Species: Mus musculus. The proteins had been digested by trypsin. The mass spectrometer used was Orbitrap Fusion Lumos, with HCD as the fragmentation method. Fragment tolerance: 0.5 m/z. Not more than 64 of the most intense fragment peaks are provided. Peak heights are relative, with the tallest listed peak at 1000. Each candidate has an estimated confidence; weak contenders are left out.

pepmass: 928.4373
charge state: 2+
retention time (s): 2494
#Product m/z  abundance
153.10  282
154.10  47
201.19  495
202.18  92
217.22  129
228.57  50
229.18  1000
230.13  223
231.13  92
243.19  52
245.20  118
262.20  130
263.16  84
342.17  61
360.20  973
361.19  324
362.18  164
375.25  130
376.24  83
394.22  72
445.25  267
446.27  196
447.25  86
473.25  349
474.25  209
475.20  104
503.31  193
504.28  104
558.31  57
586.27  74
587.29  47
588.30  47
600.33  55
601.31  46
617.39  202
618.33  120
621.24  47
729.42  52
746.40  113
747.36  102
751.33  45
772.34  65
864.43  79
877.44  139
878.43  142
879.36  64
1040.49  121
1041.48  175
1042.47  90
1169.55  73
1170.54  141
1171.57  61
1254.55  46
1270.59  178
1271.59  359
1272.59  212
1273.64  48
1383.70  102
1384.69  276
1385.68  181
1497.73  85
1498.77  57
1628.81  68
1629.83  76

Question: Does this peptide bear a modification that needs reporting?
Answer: Modifications to report: none.

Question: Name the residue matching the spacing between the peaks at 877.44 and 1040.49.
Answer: Subtraction gives 163.05, which matches the residue mass of tyrosine (Y) (163.06).

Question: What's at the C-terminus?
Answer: K = lysine.

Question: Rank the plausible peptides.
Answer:
* PMMIITEYMENGALDK, probability 0.99

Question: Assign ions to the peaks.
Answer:
| m/z | ion |
|---|---|
| 262.20 | y2+ |
| 375.25 | y3+ |
| 446.27 | y4+ |
| 503.31 | y5+ |
| 617.39 | y6+ |
| 746.40 | y7+ |
| 877.44 | y8+ |
| 1040.49 | y9+ |
| 1169.55 | y10+ |
| 1270.59 | y11+ |
| 1383.70 | y12+ |
| 229.18 | b2+ |
| 360.20 | b3+ |
| 473.25 | b4+ |
| 586.27 | b5+ |
| 245.20 | y2-NH3+ |
| 600.33 | y6-NH3+ |
| 729.42 | y7-NH3+ |
| 342.17 | b3-H2O+ |
| 201.19 | a2+ |
| 445.25 | a4+ |
| 558.31 | a5+ |
| 361.19 | b3+ M+1 |